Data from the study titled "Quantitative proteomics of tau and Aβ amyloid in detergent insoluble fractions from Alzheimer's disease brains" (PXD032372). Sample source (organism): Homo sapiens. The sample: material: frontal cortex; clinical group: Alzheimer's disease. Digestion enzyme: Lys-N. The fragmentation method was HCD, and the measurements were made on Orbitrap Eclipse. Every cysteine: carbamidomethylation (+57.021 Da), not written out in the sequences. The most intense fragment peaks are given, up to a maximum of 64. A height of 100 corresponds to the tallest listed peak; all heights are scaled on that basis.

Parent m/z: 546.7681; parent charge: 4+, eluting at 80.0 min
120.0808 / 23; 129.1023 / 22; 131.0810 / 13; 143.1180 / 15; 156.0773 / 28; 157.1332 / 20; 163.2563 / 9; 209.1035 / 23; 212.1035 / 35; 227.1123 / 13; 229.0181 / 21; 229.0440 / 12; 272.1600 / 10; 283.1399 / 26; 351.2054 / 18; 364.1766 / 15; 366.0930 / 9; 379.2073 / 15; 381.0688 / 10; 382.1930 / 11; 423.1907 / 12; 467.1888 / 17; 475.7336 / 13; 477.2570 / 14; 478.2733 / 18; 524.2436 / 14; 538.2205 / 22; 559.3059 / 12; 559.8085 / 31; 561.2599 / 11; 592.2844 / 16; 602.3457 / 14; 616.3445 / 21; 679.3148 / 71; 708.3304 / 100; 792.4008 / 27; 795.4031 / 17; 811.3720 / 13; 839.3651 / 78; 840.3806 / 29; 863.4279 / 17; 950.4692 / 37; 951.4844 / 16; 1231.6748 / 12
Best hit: AVAHVDDMPNALSALSDLHAH
Confidence: 0.99
Next best: none
Modified residues: none; Chemical formula: C93H146N28O31S; Precursor error: +0.2 ppm; Explained intensity: 63%; Bonds covered: 14 of 20; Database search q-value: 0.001; Protein match: Hemoglobin subunit alpha (HBA1, P69905); Species: Homo sapiens; Neutral mass: 2183.043 Da; Cleavage: one end was not made by the enzyme
Peak identities:
m/z 143.1180: a2
m/z 156.0773: y1
m/z 209.1035: y2-H2O
m/z 212.1035: internal-PN
m/z 227.1123: y2
m/z 272.1600: internal-ALS
m/z 283.1399: internal-PNA
m/z 364.1766: y3
m/z 379.2073: b4
m/z 467.1888: internal-HVDD
m/z 475.7336: y9++
m/z 477.2570: y4
m/z 478.2733: b5
m/z 561.2599: b11++
m/z 592.2844: y5
m/z 679.3148: y6
m/z 708.3304: b7
m/z 792.4008: y7
m/z 811.3720: a8
m/z 839.3651: b8
m/z 863.4279: y8
m/z 950.4692: y9